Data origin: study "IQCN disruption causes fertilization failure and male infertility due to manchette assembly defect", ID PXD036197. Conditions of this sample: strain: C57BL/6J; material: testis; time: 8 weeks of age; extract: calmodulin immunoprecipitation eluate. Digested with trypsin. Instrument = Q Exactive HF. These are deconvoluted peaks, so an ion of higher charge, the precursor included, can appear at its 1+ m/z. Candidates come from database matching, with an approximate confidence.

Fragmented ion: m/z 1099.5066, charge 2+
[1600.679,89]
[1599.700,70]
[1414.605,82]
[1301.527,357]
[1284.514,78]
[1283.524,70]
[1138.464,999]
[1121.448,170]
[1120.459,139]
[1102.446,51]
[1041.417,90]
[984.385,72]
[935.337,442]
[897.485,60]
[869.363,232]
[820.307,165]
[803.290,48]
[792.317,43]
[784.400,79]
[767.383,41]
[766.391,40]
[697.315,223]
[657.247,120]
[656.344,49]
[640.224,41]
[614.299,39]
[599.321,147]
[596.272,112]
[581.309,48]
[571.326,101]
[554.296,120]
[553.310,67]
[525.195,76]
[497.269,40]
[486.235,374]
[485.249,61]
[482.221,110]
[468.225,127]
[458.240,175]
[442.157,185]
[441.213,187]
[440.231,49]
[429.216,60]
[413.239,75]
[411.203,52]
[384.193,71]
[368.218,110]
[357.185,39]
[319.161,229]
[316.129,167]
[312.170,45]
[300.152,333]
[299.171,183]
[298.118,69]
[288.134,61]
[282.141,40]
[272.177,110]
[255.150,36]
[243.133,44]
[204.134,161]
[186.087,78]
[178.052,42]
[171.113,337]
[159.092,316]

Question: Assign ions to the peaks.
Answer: 204.134 (y2 +GK) | 319.161 (y3 +N[Deamidated]) | 482.221 (y4 +Y) | 596.272 (y5 +N) | 697.315 (y6 +T) | 869.363 (y8 +GD) | 984.385 (y9 +D) | 1041.417 (y10 +G) | 1138.464 (y11 +P) | 1301.527 (y12 +Y) | 1414.605 (y13 +I) | 1599.700 (y15 +GQ) | 171.113 (b2 +GL) | 300.152 (b3 +E) | 486.235 (b4 +W) | 599.321 (b5 +I) | 656.344 (b6 +G) | 784.400 (b7 +Q) | 897.485 (b8 +I) | 1120.459 (y11-18) | 1121.448 (y11-17) | 1283.524 (y12-18) | 1284.514 (y12-17) | 282.141 (b3-18) | 468.225 (b4-18) | 581.309 (b5-18) | 766.391 (b7-18) | 767.383 (b7-17) | 458.240 (a4) | 571.326 (a5) | 186.087 (GQ internal) | 243.133 (LE internal) | 288.134 (EW-28 internal) | 298.118 (EW-18 internal) | 299.171 (IGQ internal) | 316.129 (EW internal) | 411.203 (LEW-18 internal) | 429.216 (LEW internal) | 442.157 (PGDGD internal) | 485.249 (WIGQ internal) | 159.092 (W immonium)

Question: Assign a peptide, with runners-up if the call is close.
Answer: GLEWIGQIYPGDGDTNYN[Deamidated]GK
P(correct): 0.99

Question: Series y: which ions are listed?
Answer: y2, y3, y4, y5, y6, y8, y9, y10, y11, y12, y13 and y15.